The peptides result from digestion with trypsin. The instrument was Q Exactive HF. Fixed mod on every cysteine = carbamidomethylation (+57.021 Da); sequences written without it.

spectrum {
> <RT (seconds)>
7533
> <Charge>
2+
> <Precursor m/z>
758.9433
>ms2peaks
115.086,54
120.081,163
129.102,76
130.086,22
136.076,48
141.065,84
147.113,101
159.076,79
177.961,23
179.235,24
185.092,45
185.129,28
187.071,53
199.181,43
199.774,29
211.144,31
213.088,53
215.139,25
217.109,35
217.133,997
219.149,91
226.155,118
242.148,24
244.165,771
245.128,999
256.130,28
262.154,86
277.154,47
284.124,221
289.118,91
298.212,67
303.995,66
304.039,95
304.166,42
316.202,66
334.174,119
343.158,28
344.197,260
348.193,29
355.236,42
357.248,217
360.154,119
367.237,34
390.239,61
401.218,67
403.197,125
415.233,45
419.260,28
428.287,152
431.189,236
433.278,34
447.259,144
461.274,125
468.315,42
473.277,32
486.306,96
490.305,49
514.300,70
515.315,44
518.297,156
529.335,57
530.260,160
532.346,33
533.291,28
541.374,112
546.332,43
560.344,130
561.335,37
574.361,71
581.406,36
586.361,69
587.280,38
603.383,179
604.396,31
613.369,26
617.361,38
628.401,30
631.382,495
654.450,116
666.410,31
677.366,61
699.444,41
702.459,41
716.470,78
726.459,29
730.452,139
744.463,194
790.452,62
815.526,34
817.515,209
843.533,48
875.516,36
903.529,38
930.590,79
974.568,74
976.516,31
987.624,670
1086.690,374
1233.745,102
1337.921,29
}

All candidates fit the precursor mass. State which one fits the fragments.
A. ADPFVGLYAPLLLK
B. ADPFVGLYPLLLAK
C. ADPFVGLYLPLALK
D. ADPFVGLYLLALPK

D - ADPFVGLYLLALPK. Matches (b and y ions) = 12 for A, 12 for B, 14 for C and 17 for D.

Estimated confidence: high, 99%
Identified fragments: immonium F 120.081; y1-H2O 129.102; y1-NH3 130.086; immonium Y 136.076; y1 147.113; a2 159.076; b2 187.071; y2-H2O 226.155; y2 244.165; a3 256.130; b3 284.124; int(LLA) 298.212; int(FVG) 304.166; int(GLY) 334.174; int(PFV) 344.197; y3 357.248; int(DPF) 360.154; int(LYL) 390.239; int(PFVG) 401.218; a4 403.197; y4 428.287; b4 431.189; int(GLYL) 447.259; int(YLLA) 461.274; int(PFVGL) 514.300; b5 530.260; y5 541.374; b6 587.280; y6 654.450; int(PFVGLY) 677.366; y7 817.515; y8 930.590; b9 976.516; y9 987.624; y10 1086.690; y11 1233.745